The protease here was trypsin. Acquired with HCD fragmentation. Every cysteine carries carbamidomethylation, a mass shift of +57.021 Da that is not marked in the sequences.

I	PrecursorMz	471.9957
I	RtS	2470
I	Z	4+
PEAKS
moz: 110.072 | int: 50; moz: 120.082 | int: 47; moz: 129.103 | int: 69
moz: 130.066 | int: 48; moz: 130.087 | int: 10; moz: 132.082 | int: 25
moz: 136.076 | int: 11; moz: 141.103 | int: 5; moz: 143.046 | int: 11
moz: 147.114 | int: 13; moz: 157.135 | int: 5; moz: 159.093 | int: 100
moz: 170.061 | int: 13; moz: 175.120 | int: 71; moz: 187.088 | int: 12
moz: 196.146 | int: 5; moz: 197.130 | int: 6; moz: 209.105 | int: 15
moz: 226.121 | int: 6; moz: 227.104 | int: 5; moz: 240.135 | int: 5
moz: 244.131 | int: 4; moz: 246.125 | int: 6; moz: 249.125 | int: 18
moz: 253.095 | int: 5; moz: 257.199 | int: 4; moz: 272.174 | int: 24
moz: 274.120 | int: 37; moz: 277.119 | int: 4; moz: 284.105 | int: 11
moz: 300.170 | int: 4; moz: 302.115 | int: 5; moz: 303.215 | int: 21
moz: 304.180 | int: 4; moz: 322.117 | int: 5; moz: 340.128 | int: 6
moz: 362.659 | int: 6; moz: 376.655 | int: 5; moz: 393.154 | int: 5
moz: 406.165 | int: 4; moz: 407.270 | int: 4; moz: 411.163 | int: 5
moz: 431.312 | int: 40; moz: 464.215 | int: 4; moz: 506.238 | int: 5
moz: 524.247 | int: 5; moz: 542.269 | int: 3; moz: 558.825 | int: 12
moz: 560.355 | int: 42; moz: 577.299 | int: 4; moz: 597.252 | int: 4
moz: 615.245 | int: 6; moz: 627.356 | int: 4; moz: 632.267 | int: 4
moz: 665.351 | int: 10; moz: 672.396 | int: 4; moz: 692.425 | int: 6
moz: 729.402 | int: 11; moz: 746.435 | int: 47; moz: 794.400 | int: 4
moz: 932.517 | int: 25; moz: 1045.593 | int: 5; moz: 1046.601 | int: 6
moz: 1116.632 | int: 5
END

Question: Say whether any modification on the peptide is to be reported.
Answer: Modifications to report: none.

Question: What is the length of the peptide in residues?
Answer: The peptide is 14 residues long.

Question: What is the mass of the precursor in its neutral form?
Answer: M = (m/z − 1.00728) × 4 = 1883.954 Da.

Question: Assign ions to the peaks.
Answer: 110.072 -> immonium H, 159.093 -> immonium W, 175.120 -> y1, 209.105 -> internal-HA, 226.121 -> b2-H2O, 227.104 -> b2-NH3, 244.131 -> b2, 246.125 -> internal-WS-CO, 253.095 -> internal-DH, 257.199 -> internal-KK, 274.120 -> internal-WS, 300.170 -> internal-LW, 302.115 -> internal-DW, 303.215 -> y2, 322.117 -> internal-SDH-H2O, 340.128 -> internal-SDH, 376.655 -> b6-NH3^2+, 411.163 -> internal-SDHA, 431.312 -> y3, 558.825 -> y8^2+, 560.355 -> y4, 615.245 -> b5-NH3, 627.356 -> y9^2+, 632.267 -> b5, 729.402 -> y5-NH3, 746.435 -> y5, 932.517 -> y6, 1045.593 -> y7, 1046.601 -> y7 M+1, 1116.632 -> y8

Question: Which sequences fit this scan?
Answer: KDWSDHALWWEKKR (99%)